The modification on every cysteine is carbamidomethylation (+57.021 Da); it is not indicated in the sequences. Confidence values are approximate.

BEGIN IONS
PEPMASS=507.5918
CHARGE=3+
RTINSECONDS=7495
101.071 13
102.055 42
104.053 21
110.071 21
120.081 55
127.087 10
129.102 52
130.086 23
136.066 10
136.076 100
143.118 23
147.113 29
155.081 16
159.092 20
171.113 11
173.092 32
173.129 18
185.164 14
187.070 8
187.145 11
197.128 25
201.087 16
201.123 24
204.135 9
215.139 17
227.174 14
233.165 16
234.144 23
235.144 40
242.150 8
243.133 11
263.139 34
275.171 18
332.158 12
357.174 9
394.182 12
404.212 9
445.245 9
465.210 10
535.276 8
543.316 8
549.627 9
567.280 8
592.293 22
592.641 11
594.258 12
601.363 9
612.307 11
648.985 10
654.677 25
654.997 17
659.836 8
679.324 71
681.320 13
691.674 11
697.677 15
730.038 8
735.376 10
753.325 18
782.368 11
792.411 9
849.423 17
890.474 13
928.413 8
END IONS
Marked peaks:
y1 +K	147.113
y2 +S	234.144
y5 +SDV	535.276
y6 +G	592.293
y7 +S	679.324
y8 +I	792.411
y9 +G	849.423
b2 +AD	187.070
b4 +IG	357.174
y1-H2O	129.102
y1-NH3	130.086
M immonium	104.053
Leading candidate: ADIGIAMGISGSDVSK (confidence 99%)
Error: -1.1 ppm
Share of listed intensity explained: 24%
Order not fixed by the main ion series: A1-D2, I3-G4, I5-M7, S12-V14

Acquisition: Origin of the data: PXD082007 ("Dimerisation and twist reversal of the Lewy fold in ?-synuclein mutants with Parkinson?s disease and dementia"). The sample material stems from Homo sapiens. Sample conditions: material: brain; extract: sarkosyl-insoluble fraction; method: label-free LC-MS/MS, Q Exactive Plus. The digesting enzyme was trypsin. Note that fragmentation was by HCD.